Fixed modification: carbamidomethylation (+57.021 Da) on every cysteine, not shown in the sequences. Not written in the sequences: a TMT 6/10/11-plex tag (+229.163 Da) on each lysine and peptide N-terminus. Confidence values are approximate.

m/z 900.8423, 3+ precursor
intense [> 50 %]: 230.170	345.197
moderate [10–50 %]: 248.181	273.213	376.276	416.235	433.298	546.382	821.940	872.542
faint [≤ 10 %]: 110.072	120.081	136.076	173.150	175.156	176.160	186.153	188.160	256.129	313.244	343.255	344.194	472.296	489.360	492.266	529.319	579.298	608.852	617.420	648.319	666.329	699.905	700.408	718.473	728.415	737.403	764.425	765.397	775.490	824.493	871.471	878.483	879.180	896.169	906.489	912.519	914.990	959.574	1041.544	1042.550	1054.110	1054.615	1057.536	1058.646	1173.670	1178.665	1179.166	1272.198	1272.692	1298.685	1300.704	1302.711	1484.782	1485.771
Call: N(deam)FSSVLYKEDVSPGTAIGK (very high, 99%)
Mods: deamidation on N1
Formula: C114[13C]12H201N24[15N]3O37
Calculated mass: 2699.4990 Da
Precursor error: +2.2 ppm
Protein match: Nebulin (Neb, A0A571BF58)
Taxon: Mus musculus
Precursor neutral mass: 2699.505 Da
Order not shown by the fragments: none
Peak assignments: 120.081 [Imm-F], 136.076 [Imm-Y], 230.170 [cleaved tag], 256.129 [int PGT], 345.197 [b1], 376.276 [y1], 433.298 [y2], 492.266 [b2], 546.382 [y3], 579.298 [b3], 617.420 [y4], 648.319 [b4-H2O], 666.329 [b4], 699.905 [b8++], 700.408 [b8++ 13C], 718.473 [y5], 737.403 [a5], 764.425 [b9++], 765.397 [b5], 775.490 [y6], 821.940 [b10++], 871.471 [b11++], 872.542 [y7], 878.483 [b6], 914.990 [b12++], 959.574 [y8], 1041.544 [b7], 1042.550 [b15++], 1058.646 [y9], 1173.670 [y10], 1178.665 [y18++], 1179.166 [y18++ 13C], 1302.711 [y11]

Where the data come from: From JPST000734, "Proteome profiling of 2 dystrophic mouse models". The sample comes from Mus musculus. Sample conditions: strain: C57BL/6 background; material: tibialis anterior muscle; health: mixed: healthy and Duchenne muscular dystrophy models; multiplexed genotypes: wild type, mdx, mdx52 (3 mice each); fraction: IEF fraction 41. Enzyme: trypsin. The measurements used Q Exactive as the mass spectrometer and HCD for fragmentation.